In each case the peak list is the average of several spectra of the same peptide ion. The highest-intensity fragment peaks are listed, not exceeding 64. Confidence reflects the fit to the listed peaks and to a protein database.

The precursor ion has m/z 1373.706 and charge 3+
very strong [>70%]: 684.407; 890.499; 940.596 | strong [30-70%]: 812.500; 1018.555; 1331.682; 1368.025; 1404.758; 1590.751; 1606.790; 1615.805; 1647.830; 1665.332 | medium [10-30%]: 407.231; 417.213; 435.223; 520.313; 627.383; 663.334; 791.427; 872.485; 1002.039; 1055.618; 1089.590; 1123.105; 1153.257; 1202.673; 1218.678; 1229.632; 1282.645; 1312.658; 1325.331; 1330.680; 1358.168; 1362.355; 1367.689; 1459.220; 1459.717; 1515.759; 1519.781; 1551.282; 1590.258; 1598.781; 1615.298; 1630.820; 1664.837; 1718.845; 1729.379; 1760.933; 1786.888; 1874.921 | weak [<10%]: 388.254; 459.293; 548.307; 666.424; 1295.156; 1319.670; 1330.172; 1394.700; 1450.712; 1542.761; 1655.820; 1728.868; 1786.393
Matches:
#1 LASYLDKVQALEEANNDLENKIQDWYDKKGPAAIQK: high, 99%
Modifications: none
Theoretical neutral mass: 4118.0960 Da
Bonds covered: 24 of 35
Protein match: Keratin, type I cytoskeletal 9 (KRT9, P35527)
Protein positions: 164-199
Taxon: Homo sapiens
Residues whose order the peaks leave open: L1-Y4, A14-D17, L18-E19, N20-K21, P31-A32, I34-K36
Annotated peaks: 388.254 -> y3 | 407.231 -> a4 | 417.213 -> b4-H2O | 435.223 -> b4 | 459.293 -> y4 | 520.313 -> a5 | 548.307 -> b5 | 627.383 -> y6 | 663.334 -> b6 | 684.407 -> y7 | 791.427 -> b7 | 812.500 -> y8 | 872.485 -> b8-H2O | 890.499 -> b8 | 940.596 -> y9 | 1002.039 -> y17²⁺ | 1018.555 -> b9 | 1055.618 -> y10 | 1089.590 -> b10 | 1123.105 -> y19²⁺ | 1202.673 -> b11 | 1218.678 -> y11 | 1330.172 -> y23²⁺ | 1330.680 -> y23²⁺+i | 1358.168 -> b24²⁺ | 1367.689 -> precursor-H2O³⁺ | 1368.025 -> precursor-NH3³⁺ | 1394.700 -> y24²⁺ | 1404.758 -> y12 | 1450.712 -> y25-NH3²⁺ | 1459.220 -> y25²⁺ | 1459.717 -> y25²⁺+i | 1515.759 -> y26²⁺ | 1519.781 -> y13 | 1542.761 -> y27-NH3²⁺ | 1551.282 -> y27²⁺ | 1590.258 -> b27²⁺ | 1590.751 -> b27²⁺+i | 1606.790 -> y28-NH3²⁺ | 1615.298 -> y28²⁺ | 1615.805 -> y28²⁺+i | 1630.820 -> y14-NH3 | 1647.830 -> y14 | 1655.820 -> y29-H2O²⁺ | 1664.837 -> y29²⁺ | 1665.332 -> y29²⁺+i | 1728.868 -> y30²⁺ | 1729.379 -> y30²⁺+i | 1760.933 -> y15 | 1786.393 -> y31²⁺ | 1786.888 -> b31-NH3²⁺ | 1874.921 -> b17

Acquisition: Origin (species): Homo sapiens. Fragmentation used: HCD.